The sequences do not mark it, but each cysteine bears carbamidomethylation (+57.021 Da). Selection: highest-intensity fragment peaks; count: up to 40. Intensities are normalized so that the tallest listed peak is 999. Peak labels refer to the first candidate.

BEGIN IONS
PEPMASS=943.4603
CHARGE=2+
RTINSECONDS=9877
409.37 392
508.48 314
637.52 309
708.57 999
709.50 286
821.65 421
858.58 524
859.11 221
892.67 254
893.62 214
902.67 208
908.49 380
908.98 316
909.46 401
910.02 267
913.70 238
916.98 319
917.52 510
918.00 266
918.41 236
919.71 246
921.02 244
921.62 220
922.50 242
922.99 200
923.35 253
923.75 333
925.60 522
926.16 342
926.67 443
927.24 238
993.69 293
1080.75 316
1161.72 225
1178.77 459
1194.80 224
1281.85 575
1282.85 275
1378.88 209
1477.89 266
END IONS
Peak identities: no assignments
Suggested sequence: no peptide assigned

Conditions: Sample details: organism: marine plankton community; material: particulate biomass on filter; setting: 200 m depth; station: 5. Proteins were proteolysed with trypsin. Acquired on Orbitrap Fusion. Fragments were measured at unit resolution, so match them within 0.5 m/z.